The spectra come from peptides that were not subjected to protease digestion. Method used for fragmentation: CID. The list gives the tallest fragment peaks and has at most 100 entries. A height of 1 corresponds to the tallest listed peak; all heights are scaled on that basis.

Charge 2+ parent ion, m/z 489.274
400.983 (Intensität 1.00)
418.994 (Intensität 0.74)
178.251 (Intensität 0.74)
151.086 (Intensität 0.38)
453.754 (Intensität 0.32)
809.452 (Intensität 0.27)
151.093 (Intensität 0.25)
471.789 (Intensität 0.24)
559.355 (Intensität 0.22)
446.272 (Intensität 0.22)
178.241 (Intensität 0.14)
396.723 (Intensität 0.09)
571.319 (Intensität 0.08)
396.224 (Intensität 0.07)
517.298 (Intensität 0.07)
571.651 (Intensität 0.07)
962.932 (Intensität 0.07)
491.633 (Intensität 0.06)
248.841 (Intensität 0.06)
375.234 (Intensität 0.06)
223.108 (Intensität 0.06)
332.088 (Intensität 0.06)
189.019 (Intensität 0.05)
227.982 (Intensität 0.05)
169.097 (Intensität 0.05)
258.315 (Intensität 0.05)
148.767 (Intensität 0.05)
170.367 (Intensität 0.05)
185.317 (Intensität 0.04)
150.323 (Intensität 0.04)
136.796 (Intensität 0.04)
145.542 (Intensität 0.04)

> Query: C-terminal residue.
L/I, leucine or isoleucine.

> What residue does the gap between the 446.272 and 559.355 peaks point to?
A gap of 113.083 fits leucine or isoleucine (L/I), residue mass 113.084.

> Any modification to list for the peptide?
No, nothing to report.

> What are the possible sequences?
1. APSYLARSL (99%)

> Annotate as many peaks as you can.
151.086 (b2-H2O+), 169.097 (b2+), 375.234 (y3+), 396.224 (y7-H2O++), 446.272 (y4+), 453.754 (y8++), 559.355 (y5+), 809.452 (y7+)

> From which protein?
Protein salvador homolog 1 (SAV1, Q9H4B6), residues 95 to 103.

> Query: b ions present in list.
b2.

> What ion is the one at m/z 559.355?
The peak at m/z 559.355 is y5+: the last 5 residues (LARSL), charge 1+.

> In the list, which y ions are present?
y3, y4, y5, y7 and y8.